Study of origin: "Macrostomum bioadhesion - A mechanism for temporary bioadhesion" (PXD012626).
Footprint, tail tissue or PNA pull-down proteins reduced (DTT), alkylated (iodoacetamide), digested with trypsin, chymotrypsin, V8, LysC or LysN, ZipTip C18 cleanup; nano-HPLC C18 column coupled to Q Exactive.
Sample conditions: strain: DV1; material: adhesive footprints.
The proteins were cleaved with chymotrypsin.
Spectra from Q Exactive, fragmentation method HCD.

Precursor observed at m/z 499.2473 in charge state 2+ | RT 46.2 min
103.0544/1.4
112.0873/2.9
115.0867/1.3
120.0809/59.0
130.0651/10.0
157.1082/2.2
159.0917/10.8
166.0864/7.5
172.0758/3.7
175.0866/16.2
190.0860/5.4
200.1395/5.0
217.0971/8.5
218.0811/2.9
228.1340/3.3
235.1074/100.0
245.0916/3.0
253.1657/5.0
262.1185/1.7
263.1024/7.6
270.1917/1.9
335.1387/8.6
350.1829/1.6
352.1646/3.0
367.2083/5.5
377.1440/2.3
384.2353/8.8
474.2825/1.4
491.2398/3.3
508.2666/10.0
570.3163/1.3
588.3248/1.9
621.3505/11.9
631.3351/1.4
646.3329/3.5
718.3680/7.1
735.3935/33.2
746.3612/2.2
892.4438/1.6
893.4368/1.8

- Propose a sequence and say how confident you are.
  DFNLRWF (prob. 99%)

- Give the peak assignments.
  112.0873 = imm(R-NH3), 120.0809 = imm(F), 159.0917 = imm(W), 166.0864 = y1, 200.1395 = internal-NL-CO, 228.1340 = internal-NL, 235.1074 = a2, 245.0916 = b2-H2O, 262.1185 = internal-FN, 263.1024 = b2, 270.1917 = internal-LR, 352.1646 = y2, 377.1440 = b3, 384.2353 = internal-NLR, 491.2398 = y3-NH3, 508.2666 = y3, 570.3163 = internal-NLRW, 621.3505 = y4, 646.3329 = b5, 718.3680 = y5-NH3, 735.3935 = y5

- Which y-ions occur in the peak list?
  y1, y2, y3, y4 and y5.

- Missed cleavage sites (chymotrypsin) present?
  Yes: after F2, L4 and W6 (3 in all).

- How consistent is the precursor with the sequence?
  m/z calculated: 499.2482. Resulting error: -1.7 ppm.